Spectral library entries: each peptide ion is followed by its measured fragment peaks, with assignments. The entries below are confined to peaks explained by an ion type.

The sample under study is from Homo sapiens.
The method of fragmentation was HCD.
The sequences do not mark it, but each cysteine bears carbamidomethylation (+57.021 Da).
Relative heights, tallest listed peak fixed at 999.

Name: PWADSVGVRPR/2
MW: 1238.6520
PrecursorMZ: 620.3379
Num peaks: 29
112.087 38 R-NH3 immonium
159.092 101 W immonium
175.120 60 y1
255.146 46 y2-NH3
256.146 712 a2
272.174 461 y2
284.142 780 b2
355.178 76 b3
385.739 999 y7++
411.250 54 y3-NH3
428.274 71 y3
470.207 513 b4
478.770 184 y9++
527.344 50 y4
567.340 215 y5-NH3
571.811 562 y10++
584.365 228 y5
611.333 301 parent-H2O++
683.436 75 y6
753.437 203 y7-NH3
770.473 521 y7
868.466 95 y8-NH3
885.496 207 y8
938.528 98 y9-H2O
939.513 432 y9-NH3
956.531 400 y9
968.502 263 b9
1125.582 102 y10-NH3
1142.614 106 y10
Posterior probability: 0.99

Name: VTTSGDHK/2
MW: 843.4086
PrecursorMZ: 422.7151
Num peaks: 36
110.073 165 H immonium
129.104 186 y1-H2O
130.088 93 y1-NH3
147.115 85 y1
173.131 559 a2
175.109 32 internal TT-CO
183.115 128 b2-H2O
185.095 34 internal TT-H2O
189.089 14 internal TS
201.126 330 b2
203.105 52 internal TT
225.102 11 internal DH-CO
253.094 14 internal DH
263.129 11 y5-H2O++
266.165 193 y2-H2O
272.133 11 y5++
284.176 470 y2
310.118 40 internal GDH
313.652 113 y6-H2O++
322.657 62 y6++
361.139 12 internal TSGD
364.176 44 y7-H2O++
371.197 11 b4-H2O
373.183 103 y7++
397.152 53 internal SGDH
399.203 31 y3
413.710 10 parent-H2O++
414.216 10 parent-H2O++ isotope
438.214 52 y4-H2O
456.226 137 y4
525.245 88 y5-H2O
543.259 386 y5
626.296 185 y6-H2O
644.308 999 y6
727.341 112 y7-H2O
745.354 503 y7
Posterior probability: 0.99

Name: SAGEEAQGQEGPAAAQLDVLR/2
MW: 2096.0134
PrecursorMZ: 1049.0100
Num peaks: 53
159.077 49 b2
169.098 55 internal PA
175.120 402 y1
187.072 137 internal GE
201.088 72 internal EA
216.099 59 b3
240.099 51 internal QE-H2O
258.109 155 internal QE
288.204 156 y2
316.114 123 internal GEE
327.131 72 b4-H2O
329.146 45 internal EAQ
345.141 110 b4
387.152 99 internal AGEE
387.273 223 y3
446.193 63 a5
456.173 152 b5-H2O
474.185 142 b5
502.300 207 y4
527.211 133 b6-H2O
545.222 170 b6
615.383 191 y5
655.271 79 b7-H2O
656.257 64 b7-NH3
673.281 172 b7
712.290 56 b8-H2O
730.303 75 b8
743.444 283 y6
767.908 45 y15-H2O++
814.481 474 y7
840.343 62 b9-H2O
841.335 60 b9-NH3
858.360 101 b9
885.519 267 y8
956.558 49 y9
969.386 53 b10-H2O
970.371 50 b10-NH3
987.404 126 b10
1040.006 49 parent-H2O++
1040.515 81 parent-H2O++ isotope
1044.423 68 b11
1053.608 543 y10
1110.630 999 y11
1221.663 75 y12-H2O
1239.675 571 y12
1283.564 44 b14
1350.710 78 y13-NH3
1367.733 153 y13
1407.727 80 y14-NH3
1424.755 747 y14
1535.788 115 y15-NH3
1552.815 189 y15
1623.853 142 y16
Posterior probability: 0.99

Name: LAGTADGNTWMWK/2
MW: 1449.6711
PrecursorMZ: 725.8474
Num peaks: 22
129.104 142 y1-H2O
130.088 128 y1-NH3
131.084 80 internal GT-CO
141.068 77 internal GT-H2O
147.114 84 y1
157.135 876 a2
159.079 195 internal GT
159.093 121 W immonium
185.131 625 b2
212.106 366 internal AGT-H2O
230.117 116 internal AGT
242.153 88 b3
333.198 603 y2
343.205 89 b4
464.238 331 y3
650.319 141 y4
660.299 120 y12-H2O++
751.369 156 y5
922.442 653 y7
1037.464 999 y8
1108.508 824 y9
1266.575 669 y11
Posterior probability: 0.99